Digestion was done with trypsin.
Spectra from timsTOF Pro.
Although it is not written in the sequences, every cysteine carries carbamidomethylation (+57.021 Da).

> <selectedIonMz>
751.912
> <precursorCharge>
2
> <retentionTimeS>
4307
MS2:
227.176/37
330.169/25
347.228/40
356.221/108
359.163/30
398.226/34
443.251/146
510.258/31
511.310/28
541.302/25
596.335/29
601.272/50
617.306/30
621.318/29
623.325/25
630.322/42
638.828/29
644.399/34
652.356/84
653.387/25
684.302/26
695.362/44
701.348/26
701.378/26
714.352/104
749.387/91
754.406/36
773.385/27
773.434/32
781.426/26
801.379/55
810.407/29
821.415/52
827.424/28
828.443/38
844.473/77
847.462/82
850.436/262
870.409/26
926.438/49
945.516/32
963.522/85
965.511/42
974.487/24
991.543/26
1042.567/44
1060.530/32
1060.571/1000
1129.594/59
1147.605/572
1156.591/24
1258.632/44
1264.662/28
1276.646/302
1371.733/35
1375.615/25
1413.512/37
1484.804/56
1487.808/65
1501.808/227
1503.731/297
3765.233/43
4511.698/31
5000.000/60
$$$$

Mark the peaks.
y3 (347.228), y6 (749.387), y7 (850.436), y8 (963.522), y9 (1060.571), y10 (1147.605), y11 (1276.646), y11^2 (638.828), b2 (227.176), b3 (356.221), b4 (443.251), b6 (653.387), b10 (1156.591), y8-H2O (945.516), y9-H2O (1042.567), y10-H2O (1129.594), y11-H2O (1258.632), y12-H2O (1371.733), int. LES (330.169), int. PLTCEL (714.352)

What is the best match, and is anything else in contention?
LLESPLTCELLSK (prob. 99%)

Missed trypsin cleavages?
No missed sites.

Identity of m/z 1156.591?
Peak at m/z 1156.591, assigned b10: the first 10 residues (LLESPLTCEL), charge 1+.

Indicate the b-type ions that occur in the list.
b2, b3, b4, b6 and b10.